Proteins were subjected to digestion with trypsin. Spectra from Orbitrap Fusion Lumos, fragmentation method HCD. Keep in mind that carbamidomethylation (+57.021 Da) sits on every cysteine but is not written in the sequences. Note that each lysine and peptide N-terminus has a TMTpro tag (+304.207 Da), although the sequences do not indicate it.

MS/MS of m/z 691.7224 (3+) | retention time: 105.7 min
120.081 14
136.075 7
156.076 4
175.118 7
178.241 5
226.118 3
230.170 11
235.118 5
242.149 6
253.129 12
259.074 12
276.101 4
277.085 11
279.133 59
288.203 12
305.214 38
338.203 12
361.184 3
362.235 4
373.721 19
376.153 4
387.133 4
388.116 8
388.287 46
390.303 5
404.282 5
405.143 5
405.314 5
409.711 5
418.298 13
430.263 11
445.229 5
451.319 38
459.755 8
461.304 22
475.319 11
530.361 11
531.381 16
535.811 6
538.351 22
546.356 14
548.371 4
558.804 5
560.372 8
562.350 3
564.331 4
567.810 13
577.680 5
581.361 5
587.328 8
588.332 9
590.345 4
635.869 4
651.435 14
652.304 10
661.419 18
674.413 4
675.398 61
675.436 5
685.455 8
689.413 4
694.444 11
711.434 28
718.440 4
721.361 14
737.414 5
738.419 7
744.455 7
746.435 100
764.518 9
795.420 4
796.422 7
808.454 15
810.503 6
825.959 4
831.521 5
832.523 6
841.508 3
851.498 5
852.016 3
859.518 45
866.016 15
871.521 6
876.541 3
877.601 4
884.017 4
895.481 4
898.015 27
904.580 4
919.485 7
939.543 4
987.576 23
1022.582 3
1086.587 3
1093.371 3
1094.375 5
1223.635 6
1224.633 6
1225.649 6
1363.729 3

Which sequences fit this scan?
GLAEALQM[Oxidation]EVKPY
ID confidence: firm, 99%
Also possible: none

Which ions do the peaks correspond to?
136.075 = Imm-Y, 279.133 = y_2, 305.214 = tag ion, 362.235 = b_1, 376.153 = int(M[Oxidation]EV), 387.133 = int(QM[Oxidation]E-H2O), 405.143 = int(QM[Oxidation]E), 475.319 = b_2, 546.356 = b_3, 661.419 = int(EVK), 675.398 = b_4, 711.434 = y_3, 718.440 = a_5, 746.435 = b_5, 808.454 = int(M[Oxidation]EVK), 810.503 = y_4, 831.521 = a_6, 841.508 = b_6-H2O, 859.518 = b_6, 898.015 = b_11^2, 939.543 = y_5, 987.576 = b_7, 1022.582 = y_6-CH4SO, 1086.587 = y_6

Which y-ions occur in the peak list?
y2, y3, y4, y5 and y6.

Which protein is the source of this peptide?
3-ketodihydrosphingosine reductase (KDSR, Q06136), residues 195 to 207.

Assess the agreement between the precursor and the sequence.
Theoretical m/z 691.7230; mass error -0.9 ppm.

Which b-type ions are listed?
b1, b2, b3, b4, b5, b6, b7 and b11.